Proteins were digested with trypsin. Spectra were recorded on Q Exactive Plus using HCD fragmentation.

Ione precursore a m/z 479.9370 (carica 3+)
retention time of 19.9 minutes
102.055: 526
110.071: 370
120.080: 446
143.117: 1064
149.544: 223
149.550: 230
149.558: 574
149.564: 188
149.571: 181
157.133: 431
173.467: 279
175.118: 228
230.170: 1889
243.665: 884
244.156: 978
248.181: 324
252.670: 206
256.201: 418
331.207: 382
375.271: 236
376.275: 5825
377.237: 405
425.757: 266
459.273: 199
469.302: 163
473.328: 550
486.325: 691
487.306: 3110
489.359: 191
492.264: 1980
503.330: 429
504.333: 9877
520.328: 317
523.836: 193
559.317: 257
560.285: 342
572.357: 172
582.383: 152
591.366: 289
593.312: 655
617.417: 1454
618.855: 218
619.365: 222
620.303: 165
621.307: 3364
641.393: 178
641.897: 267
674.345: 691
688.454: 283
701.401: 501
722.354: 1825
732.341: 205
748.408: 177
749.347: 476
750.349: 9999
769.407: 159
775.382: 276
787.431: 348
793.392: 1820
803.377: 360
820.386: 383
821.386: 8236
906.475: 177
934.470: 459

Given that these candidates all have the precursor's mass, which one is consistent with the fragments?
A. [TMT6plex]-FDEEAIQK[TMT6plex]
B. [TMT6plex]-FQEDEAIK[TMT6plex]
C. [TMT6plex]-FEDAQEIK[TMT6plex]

Candidate A, [TMT6plex]-FDEEAIQK[TMT6plex]. Totals of matched b and y ions: 11 for A, 3 for B and 4 for C.

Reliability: firm, 99%
Identified fragments: [(102.06, "immonium E"), (120.08, "immonium F"), (230.17, "cleaved tag"), (244.16, "y2-NH3++"), (252.67, "y2++"), (376.28, "y1"), (377.24, "b1"), (486.33, "y2-H2O"), (487.31, "y2-NH3"), (492.26, "b2"), (504.33, "y2"), (593.31, "a3"), (617.42, "y3"), (621.31, "b3"), (688.45, "y4"), (722.35, "a4"), (732.34, "b4-H2O"), (750.35, "b4"), (793.39, "a5"), (803.38, "b5-H2O"), (821.39, "b5"), (906.48, "a6"), (934.47, "b6")]